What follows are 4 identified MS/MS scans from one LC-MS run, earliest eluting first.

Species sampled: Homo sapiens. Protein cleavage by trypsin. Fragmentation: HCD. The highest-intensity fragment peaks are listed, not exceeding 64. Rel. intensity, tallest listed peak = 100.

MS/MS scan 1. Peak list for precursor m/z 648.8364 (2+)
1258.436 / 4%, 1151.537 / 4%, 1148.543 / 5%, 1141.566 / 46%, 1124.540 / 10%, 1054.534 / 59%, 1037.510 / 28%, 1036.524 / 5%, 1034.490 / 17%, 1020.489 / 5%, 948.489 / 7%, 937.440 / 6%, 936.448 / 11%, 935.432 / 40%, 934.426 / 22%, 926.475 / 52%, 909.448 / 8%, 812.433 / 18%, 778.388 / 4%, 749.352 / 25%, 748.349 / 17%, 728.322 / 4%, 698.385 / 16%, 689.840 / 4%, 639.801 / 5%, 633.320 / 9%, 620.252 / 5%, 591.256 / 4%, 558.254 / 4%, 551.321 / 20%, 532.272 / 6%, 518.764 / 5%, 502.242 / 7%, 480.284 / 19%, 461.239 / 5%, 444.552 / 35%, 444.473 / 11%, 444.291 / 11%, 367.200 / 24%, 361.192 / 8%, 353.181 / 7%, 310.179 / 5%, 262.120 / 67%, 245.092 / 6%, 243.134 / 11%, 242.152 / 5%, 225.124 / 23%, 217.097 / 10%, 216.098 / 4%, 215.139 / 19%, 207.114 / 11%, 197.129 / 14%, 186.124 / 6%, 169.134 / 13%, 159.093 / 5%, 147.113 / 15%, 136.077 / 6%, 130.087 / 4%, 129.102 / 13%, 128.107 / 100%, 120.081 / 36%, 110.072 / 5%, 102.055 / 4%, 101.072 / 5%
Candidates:
  [Acetyl]-LSQNNFALGYK (0.99)
Mass error: +5.6 ppm
Observed mass: 1295.658 Da
Identified fragments:
1258.436 / 4% none, 1151.537 / 4% none, 1148.543 / 5% none, 1141.566 / 46% y10, 1124.540 / 10% y10-NH3, 1054.534 / 59% y9, 1037.510 / 28% y9-NH3, 1036.524 / 5% none, 1034.490 / 17% none, 1020.489 / 5% none, 948.489 / 7% none, 937.440 / 6% none, 936.448 / 11% none, 935.432 / 40% none, 934.426 / 22% none, 926.475 / 52% y8, 909.448 / 8% y8-NH3, 812.433 / 18% y7, 778.388 / 4% none, 749.352 / 25% none, 748.349 / 17% none, 728.322 / 4% none, 698.385 / 16% y6, 689.840 / 4% none, 639.801 / 5% none, 633.320 / 9% none, 620.252 / 5% none, 591.256 / 4% none, 558.254 / 4% none, 551.321 / 20% y5, 532.272 / 6% none, 518.764 / 5% none, 502.242 / 7% none, 480.284 / 19% y4, 461.239 / 5% none, 444.552 / 35% none, 444.473 / 11% none, 444.291 / 11% none, 367.200 / 24% y3, 361.192 / 8% none, 353.181 / 7% b3-H2O, 310.179 / 5% y2, 262.120 / 67% internal NF, 245.092 / 6% none, 243.134 / 11% b2, 242.152 / 5% internal ALG, 225.124 / 23% b2-H2O, 217.097 / 10% none, 216.098 / 4% internal SQ, 215.139 / 19% a2, 207.114 / 11% none, 197.129 / 14% none, 186.124 / 6% none, 169.134 / 13% none, 159.093 / 5% none, 147.113 / 15% y1, 136.077 / 6% imm(Y), 130.087 / 4% y1-NH3, 129.102 / 13% y1-H2O, 128.107 / 100% a1, 120.081 / 36% imm(F), 110.072 / 5% none, 102.055 / 4% none, 101.072 / 5% imm(Q)

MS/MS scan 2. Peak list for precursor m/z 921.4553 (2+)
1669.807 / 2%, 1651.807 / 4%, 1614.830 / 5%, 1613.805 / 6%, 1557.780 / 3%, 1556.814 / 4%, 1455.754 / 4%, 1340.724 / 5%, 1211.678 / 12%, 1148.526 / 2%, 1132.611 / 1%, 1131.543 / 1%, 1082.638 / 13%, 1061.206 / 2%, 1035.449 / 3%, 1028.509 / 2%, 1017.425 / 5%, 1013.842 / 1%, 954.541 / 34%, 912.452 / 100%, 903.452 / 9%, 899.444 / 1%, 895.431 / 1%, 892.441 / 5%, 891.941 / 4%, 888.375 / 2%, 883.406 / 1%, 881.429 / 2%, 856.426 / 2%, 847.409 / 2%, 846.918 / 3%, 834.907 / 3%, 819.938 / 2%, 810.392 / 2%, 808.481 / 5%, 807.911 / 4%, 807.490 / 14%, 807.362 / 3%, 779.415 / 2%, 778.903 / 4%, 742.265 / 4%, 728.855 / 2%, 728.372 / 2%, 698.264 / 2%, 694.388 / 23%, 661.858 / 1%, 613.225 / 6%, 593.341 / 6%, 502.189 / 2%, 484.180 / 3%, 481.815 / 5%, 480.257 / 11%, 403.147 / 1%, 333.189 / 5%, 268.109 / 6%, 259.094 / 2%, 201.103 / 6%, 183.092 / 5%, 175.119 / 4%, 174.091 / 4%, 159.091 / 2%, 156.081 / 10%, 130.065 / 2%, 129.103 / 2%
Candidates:
  [Acetyl]-WGTDEEKFITIFGTR (0.99)
Mass error: -1.9 ppm
Observed mass: 1840.896 Da
Identified fragments:
1669.807 / 2% none, 1651.807 / 4% none, 1614.830 / 5% none, 1613.805 / 6% y14, 1557.780 / 3% none, 1556.814 / 4% none, 1455.754 / 4% y12, 1340.724 / 5% y11, 1211.678 / 12% y10, 1148.526 / 2% b9, 1132.611 / 1% none, 1131.543 / 1% none, 1082.638 / 13% y9, 1061.206 / 2% none, 1035.449 / 3% b8, 1028.509 / 2% none, 1017.425 / 5% b8-H2O, 1013.842 / 1% none, 954.541 / 34% y8, 912.452 / 100% prec-H2O^2, 903.452 / 9% none, 899.444 / 1% none, 895.431 / 1% none, 892.441 / 5% none, 891.941 / 4% none, 888.375 / 2% b7, 883.406 / 1% none, 881.429 / 2% none, 856.426 / 2% none, 847.409 / 2% none, 846.918 / 3% none, 834.907 / 3% none, 819.938 / 2% none, 810.392 / 2% none, 808.481 / 5% none, 807.911 / 4% none, 807.490 / 14% none, 807.362 / 3% none, 779.415 / 2% none, 778.903 / 4% y13^2, 742.265 / 4% b6-H2O, 728.855 / 2% none, 728.372 / 2% y12^2, 698.264 / 2% none, 694.388 / 23% y6, 661.858 / 1% y11-H2O^2, 613.225 / 6% b5-H2O, 593.341 / 6% y5, 502.189 / 2% b4, 484.180 / 3% b4-H2O, 481.815 / 5% none, 480.257 / 11% y4, 403.147 / 1% internal GTDE, 333.189 / 5% y3, 268.109 / 6% b2-H2O, 259.094 / 2% internal EE, 201.103 / 6% a1, 183.092 / 5% none, 175.119 / 4% y1, 174.091 / 4% none, 159.091 / 2% imm(W), 156.081 / 10% none, 130.065 / 2% none, 129.103 / 2% none

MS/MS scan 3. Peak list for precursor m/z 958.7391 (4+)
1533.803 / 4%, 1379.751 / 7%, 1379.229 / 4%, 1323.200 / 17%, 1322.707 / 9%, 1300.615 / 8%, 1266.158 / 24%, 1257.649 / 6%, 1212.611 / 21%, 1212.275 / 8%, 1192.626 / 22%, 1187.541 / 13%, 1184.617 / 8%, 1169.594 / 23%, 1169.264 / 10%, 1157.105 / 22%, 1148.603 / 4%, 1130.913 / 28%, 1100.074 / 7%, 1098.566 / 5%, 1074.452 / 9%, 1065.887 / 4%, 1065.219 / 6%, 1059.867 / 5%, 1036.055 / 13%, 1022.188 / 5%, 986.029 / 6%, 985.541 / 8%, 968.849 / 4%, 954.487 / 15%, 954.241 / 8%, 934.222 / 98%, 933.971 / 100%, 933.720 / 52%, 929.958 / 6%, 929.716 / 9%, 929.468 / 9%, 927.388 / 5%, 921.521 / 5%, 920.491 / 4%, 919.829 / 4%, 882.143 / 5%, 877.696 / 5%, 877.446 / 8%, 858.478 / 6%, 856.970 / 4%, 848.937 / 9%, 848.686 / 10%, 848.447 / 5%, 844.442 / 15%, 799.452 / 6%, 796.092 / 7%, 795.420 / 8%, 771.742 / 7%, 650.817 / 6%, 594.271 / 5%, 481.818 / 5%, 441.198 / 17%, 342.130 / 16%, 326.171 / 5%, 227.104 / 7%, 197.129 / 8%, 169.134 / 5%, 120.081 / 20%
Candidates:
  VPEDPTQC[Carbamidomethyl]FLLFANQTEKDIILREDLEELQAR with an M+1 precursor (0.90)
Observed mass: 3830.927 Da (M+1 peak)
Identified fragments:
1533.803 / 4% none, 1379.751 / 7% none, 1379.229 / 4% y23^2, 1323.200 / 17% y22^2 M+1, 1322.707 / 9% y22^2, 1300.615 / 8% b11, 1266.158 / 24% y21^2, 1257.649 / 6% y21-NH3^2, 1212.611 / 21% y30^3 M+1, 1212.275 / 8% y30^3, 1192.626 / 22% y20^2, 1187.541 / 13% b10, 1184.617 / 8% none, 1169.594 / 23% y29^3 M+1, 1169.264 / 10% y29^3, 1157.105 / 22% y19^2, 1148.603 / 4% y19-NH3^2, 1130.913 / 28% y28^3, 1100.074 / 7% y18^2, 1098.566 / 5% y27^3, 1074.452 / 9% b9, 1065.887 / 4% none, 1065.219 / 6% none, 1059.867 / 5% none, 1036.055 / 13% y17^2, 1022.188 / 5% y25^3, 986.029 / 6% none, 985.541 / 8% y16^2, 968.849 / 4% y24^3, 954.487 / 15% prec-NH3^4 M+1, 954.241 / 8% prec-NH3^4, 934.222 / 98% y31^4 M+2, 933.971 / 100% y31^4 M+1, 933.720 / 52% y31^4, 929.958 / 6% none, 929.716 / 9% none, 929.468 / 9% none, 927.388 / 5% b8, 921.521 / 5% none, 920.491 / 4% none, 919.829 / 4% y23^3, 882.143 / 5% y22^3, 877.696 / 5% none, 877.446 / 8% none, 858.478 / 6% y7, 856.970 / 4% y14^2, 848.937 / 9% none, 848.686 / 10% none, 848.447 / 5% y14-NH3^2, 844.442 / 15% y21^3, 799.452 / 6% y13^2, 796.092 / 7% none, 795.420 / 8% y20^3, 771.742 / 7% y19^3, 650.817 / 6% none, 594.271 / 5% none, 481.818 / 5% none, 441.198 / 17% b4, 342.130 / 16% internal PED, 326.171 / 5% b3, 227.104 / 7% internal PE, 197.129 / 8% b2, 169.134 / 5% a2, 120.081 / 20% imm(F)

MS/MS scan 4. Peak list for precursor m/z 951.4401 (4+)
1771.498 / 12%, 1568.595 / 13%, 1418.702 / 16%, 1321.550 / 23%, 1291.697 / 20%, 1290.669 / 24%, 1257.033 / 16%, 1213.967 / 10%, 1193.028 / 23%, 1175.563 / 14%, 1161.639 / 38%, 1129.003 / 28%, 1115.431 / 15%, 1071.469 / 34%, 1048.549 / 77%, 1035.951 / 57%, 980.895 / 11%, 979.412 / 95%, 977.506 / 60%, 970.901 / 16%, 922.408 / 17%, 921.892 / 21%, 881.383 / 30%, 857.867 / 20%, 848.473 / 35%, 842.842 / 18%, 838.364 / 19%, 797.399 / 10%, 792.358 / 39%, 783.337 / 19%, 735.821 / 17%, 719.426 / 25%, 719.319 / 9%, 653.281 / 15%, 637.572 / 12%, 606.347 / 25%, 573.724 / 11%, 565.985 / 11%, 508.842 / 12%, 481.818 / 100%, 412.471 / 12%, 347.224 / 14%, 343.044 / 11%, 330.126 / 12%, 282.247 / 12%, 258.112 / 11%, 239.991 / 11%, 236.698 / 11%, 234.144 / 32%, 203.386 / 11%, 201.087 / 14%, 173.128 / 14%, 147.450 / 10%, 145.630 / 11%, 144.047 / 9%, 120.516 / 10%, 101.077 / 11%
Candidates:
  AAHDNM[Oxidation]DIDKVDELMQDIADQQELAEEISTAISK (0.90)
Mass error: -6.5 ppm
Observed mass: 3801.731 Da
Identified fragments:
1771.498 / 12% none, 1568.595 / 13% none, 1418.702 / 16% none, 1321.550 / 23% b23^2, 1291.697 / 20% none, 1290.669 / 24% y12, 1257.033 / 16% b22^2, 1213.967 / 10% none, 1193.028 / 23% b21^2, 1175.563 / 14% none, 1161.639 / 38% y11, 1129.003 / 28% b20^2, 1115.431 / 15% none, 1071.469 / 34% b19^2, 1048.549 / 77% y10, 1035.951 / 57% b18^2, 980.895 / 11% none, 979.412 / 95% b17^2, 977.506 / 60% y9, 970.901 / 16% b17-NH3^2, 922.408 / 17% none, 921.892 / 21% b16^2, 881.383 / 30% b23^3, 857.867 / 20% b15^2, 848.473 / 35% y8, 842.842 / 18% none, 838.364 / 19% b22^3, 797.399 / 10% none, 792.358 / 39% b14^2, 783.337 / 19% b14-H2O^2, 735.821 / 17% b13^2, 719.426 / 25% y7, 719.319 / 9% none, 653.281 / 15% b17^3, 637.572 / 12% none, 606.347 / 25% y6, 573.724 / 11% none, 565.985 / 11% none, 508.842 / 12% none, 481.818 / 100% none, 412.471 / 12% none, 347.224 / 14% y3, 343.044 / 11% none, 330.126 / 12% internal AEE, 282.247 / 12% none, 258.112 / 11% none, 239.991 / 11% none, 236.698 / 11% none, 234.144 / 32% y2, 203.386 / 11% none, 201.087 / 14% internal AE, 173.128 / 14% none, 147.450 / 10% none, 145.630 / 11% none, 144.047 / 9% none, 120.516 / 10% none, 101.077 / 11% none